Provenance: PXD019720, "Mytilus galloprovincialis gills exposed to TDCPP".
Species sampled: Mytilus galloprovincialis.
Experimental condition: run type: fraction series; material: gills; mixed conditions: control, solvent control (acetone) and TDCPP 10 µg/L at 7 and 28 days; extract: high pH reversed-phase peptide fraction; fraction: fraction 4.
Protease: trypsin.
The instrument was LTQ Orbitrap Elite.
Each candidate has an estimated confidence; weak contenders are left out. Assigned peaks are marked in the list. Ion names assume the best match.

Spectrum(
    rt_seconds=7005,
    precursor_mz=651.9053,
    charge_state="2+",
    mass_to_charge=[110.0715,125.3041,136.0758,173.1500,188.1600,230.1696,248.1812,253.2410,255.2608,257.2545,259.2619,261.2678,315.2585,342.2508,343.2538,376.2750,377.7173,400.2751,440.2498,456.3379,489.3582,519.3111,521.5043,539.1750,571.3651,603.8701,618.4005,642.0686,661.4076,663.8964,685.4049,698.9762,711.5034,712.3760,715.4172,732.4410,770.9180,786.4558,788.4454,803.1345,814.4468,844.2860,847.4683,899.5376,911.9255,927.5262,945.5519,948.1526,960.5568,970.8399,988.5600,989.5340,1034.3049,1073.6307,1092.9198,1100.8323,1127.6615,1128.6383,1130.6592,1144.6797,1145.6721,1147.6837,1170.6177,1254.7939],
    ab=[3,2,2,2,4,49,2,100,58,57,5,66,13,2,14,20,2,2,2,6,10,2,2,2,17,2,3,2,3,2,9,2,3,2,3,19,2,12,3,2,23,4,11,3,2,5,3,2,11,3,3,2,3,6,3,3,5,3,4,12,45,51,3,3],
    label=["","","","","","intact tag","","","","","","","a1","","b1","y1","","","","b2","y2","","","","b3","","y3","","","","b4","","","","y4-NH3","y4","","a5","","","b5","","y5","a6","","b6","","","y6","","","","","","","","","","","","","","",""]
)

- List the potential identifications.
  * (tmt)-LLDNEIK(tmt), probability 99%

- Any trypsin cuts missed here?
  No missed cleavages.